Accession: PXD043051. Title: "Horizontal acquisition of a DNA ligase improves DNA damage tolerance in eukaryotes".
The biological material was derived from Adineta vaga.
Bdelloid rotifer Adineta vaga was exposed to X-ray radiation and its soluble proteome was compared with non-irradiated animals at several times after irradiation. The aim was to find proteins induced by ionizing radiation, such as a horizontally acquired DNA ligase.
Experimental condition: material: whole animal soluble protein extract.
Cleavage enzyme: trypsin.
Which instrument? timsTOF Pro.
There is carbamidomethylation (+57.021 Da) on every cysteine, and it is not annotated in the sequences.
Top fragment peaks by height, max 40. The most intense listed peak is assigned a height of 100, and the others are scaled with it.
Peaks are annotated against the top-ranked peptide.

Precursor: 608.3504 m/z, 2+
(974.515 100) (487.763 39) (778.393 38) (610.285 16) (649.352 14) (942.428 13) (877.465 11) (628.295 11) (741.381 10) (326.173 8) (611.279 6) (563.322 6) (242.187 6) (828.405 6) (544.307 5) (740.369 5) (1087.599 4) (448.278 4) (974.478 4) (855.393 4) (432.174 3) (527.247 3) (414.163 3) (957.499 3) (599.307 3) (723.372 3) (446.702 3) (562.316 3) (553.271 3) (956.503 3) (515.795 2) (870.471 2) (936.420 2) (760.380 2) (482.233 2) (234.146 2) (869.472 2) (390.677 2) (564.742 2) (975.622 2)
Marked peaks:
- 234.146: y_2
- 448.278: y_4
- 562.316: y_5
- 649.352: y_6
- 778.393: y_7
- 877.465: y_8
- 974.515: y_9
- 487.763: y_9²⁺
- 1087.599: y_10
- 544.307: y_10²⁺
- 242.187: b_2
- 869.472: b_8
- 760.380: y_7-H2O
- 956.503: y_9-H2O
- 957.499: y_9-NH3
- 326.173: internal PVE
- 432.174: internal ESNT
- 527.247: internal PVESN
- 628.295: internal PVESNT
- 870.471: b_8 isotope
First choice: KIPVESNTISK - secure, 99%
Theoretical neutral mass: 1214.6871 Da | Error: -0.7 ppm | Share of listed intensity explained: 73% | Cleavages seen: 9 of 10 | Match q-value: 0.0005 | Neutral mass: 1214.686 Da | Residues whose order the peaks leave open: S10-K11